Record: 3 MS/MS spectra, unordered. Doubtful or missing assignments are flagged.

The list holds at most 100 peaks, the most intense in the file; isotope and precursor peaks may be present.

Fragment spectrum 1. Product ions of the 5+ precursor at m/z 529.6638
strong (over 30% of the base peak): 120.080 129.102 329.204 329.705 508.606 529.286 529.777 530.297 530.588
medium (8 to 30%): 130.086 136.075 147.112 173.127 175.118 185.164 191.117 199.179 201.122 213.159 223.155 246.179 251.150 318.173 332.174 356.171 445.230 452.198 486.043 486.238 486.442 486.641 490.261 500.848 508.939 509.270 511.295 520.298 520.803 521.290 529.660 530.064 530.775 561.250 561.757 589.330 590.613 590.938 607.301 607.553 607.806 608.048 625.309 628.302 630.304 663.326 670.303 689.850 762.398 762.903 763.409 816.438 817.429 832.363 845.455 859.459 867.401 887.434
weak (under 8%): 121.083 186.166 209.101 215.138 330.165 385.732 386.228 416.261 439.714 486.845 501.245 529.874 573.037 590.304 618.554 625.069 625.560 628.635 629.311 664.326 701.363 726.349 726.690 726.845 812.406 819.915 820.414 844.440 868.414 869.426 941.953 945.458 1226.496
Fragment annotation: 147.112 [y1 +K]; 329.204 [y6^2]; 508.606 [y13^3]; 819.915 [y14^2 +D]; 941.953 [y16^2 +DE]; 628.302 [y16^3]; 486.043 [y21^5]; 356.171 [b3 +FAH]; 663.326 [b6 +LGH]; 332.174 [b6^2]; 762.398 [b7 +V]; 561.250 [b10^2 +DED]; 129.102 [y1-H2O]; 130.086 [y1-NH3]; 201.122 [y2-NH3]; 869.426 [y8-NH3]; 191.117 [a2]; 529.660 [prec^5]; 445.230 [internal HLGH]; 120.080 [imm(F)]; 121.083 [imm(F)+i]; 329.705 [y6^2+i]; 508.939 [y13^3+i]; 509.270 [y13^3+2i]; 561.757 [b10^2+i]; 628.635 [y16^3+i]; 664.326 [b6+i]; 820.414 [y14^2+i]
Proposed sequence: FAHLGHVDEDPTRPWNDVRPSAK
Certainty: 90%
Modified residues: none | Molecular formula: C117H174N36O35 | Share of listed intensity explained: 37% | Source protein: C2H2-type domain-containing protein (lin-38, O45950)

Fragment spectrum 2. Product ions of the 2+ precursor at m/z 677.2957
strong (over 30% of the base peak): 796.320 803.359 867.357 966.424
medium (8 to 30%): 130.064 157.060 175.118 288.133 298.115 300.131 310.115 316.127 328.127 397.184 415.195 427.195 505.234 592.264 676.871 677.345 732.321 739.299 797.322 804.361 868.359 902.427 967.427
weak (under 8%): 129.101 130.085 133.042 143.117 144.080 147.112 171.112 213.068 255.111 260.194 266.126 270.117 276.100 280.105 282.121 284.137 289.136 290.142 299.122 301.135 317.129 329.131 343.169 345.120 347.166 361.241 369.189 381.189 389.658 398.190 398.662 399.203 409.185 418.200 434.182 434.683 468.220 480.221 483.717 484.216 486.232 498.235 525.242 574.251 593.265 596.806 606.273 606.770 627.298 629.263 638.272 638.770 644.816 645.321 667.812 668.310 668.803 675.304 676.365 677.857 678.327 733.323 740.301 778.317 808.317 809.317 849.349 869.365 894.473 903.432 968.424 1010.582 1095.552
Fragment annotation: -
Proposed sequence: not identified

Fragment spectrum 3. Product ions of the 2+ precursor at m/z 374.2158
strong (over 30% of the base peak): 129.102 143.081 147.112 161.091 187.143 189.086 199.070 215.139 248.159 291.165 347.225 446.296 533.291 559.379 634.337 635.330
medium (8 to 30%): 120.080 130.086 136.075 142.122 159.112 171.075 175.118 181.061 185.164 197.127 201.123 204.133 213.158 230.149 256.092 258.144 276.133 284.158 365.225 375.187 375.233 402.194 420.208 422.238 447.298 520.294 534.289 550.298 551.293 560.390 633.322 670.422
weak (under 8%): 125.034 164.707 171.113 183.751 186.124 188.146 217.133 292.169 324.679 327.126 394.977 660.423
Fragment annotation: 147.112 [y1 +K]; 204.133 [y2 +G]; 291.165 [y3 +S]; 420.208 [y4 +E]; 533.291 [y5 +L]; 634.337 [y6 +T]; 215.139 [b2 +IT]; 129.102 [y1-H2O]; 130.086 [y1-NH3]; 186.124 [y2-H2O]; 402.194 [y4-H2O]; 258.144 [y5-H2O^2]; 197.127 [b2-H2O]; 187.143 [a2]; 188.146 [a2+i]; 292.169 [y3+i]
Proposed sequence: ITLESGK
Certainty: 98%
Modified residues: none | Molecular formula: C32H58N8O12 | Share of listed intensity explained: 36% | Source protein: Probable methylenetetrahydrofolate reductase (NADPH) (mthf-1, Q17693)

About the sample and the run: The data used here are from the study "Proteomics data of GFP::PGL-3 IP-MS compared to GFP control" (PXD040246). The biological source of the sample is Caenorhabditis elegans. Recorded for this sample: material: embryos; treatment: heat stress (26 °C); extract: GFP-Trap immunoprecipitation. The sample was digested using trypsin. Instrument = Orbitrap Exploris 480; fragmentation = HCD.